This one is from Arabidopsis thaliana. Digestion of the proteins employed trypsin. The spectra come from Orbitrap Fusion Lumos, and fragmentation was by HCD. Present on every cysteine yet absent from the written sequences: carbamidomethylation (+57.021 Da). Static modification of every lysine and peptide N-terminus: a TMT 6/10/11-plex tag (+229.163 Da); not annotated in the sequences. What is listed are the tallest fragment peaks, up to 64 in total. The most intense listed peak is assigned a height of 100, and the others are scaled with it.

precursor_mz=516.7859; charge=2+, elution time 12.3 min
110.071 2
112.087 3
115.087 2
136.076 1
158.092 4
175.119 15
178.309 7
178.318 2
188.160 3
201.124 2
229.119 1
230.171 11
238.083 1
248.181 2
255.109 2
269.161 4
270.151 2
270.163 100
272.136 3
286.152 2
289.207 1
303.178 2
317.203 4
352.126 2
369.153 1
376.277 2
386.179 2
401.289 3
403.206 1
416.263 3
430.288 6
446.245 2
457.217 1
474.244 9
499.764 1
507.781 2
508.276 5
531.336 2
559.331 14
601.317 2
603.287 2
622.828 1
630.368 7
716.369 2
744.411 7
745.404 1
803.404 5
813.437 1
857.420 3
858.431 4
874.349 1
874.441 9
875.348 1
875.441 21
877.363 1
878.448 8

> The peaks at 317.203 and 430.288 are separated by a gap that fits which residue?
That is a gap of 113.085, so it matches leucine or isoleucine (L/I) (residue mass 113.084).

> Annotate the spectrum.
y1 +R: 175.119
y3 +NN: 403.206
y4 +A: 474.244
y5 +E: 603.287
y6 +L: 716.369
b1 +S: 317.203
b2 +L: 430.288
b3 +E: 559.331
b4 +A: 630.368
b5 +N: 744.411
y1-NH3: 158.092
y2-NH3: 272.136
y3-NH3: 386.179
y4-NH3: 457.217
a1: 289.207
a3: 531.336
p-H2O^2+: 507.781
p-NH3^2+: 508.276
immonium R-NH3: 112.087
cleaved tag: 230.171

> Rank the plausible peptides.
SLEANNR [99%]